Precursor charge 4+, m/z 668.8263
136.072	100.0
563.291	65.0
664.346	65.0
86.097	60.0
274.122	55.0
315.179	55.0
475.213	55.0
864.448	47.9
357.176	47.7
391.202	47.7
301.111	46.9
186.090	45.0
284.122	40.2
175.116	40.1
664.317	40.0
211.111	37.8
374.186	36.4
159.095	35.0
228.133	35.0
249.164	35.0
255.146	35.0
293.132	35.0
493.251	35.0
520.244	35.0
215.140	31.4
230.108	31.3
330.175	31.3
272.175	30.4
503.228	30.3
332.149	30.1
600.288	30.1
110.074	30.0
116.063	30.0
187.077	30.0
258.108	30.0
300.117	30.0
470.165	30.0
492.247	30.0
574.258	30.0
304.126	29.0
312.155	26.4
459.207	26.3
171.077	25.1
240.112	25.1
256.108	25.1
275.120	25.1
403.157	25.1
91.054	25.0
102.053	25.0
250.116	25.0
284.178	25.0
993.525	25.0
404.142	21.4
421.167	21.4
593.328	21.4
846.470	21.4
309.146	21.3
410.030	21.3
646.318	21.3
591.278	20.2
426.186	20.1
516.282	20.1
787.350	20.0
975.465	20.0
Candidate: VQEYVANYINADWIESLTATSER [0.90]
Modified residues: none
Molecular formula: C118H178N30O41
Monoisotopic mass: 2671.2766 Da
Error: -0.2 ppm
Bonds covered: 7 of 22
Ion assignments: 86.10 = immonium L/I; 175.12 = y1; 211.11 = b2-NH3; 228.13 = b2; 301.11 = internal NAD; 357.18 = b3; 475.21 = y4-NH3; 492.25 = y4; 520.24 = b4; 646.32 = y6-H2O; 664.32 = y6; 787.35 = b7-NH3; 864.45 = y8; 975.47 = y9-H2O

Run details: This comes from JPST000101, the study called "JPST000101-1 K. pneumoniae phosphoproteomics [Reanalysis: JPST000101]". Species sampled: Klebsiella pneumoniae. Digestion of the proteins employed trypsin. What were the spectra measured on? TripleTOF 5600.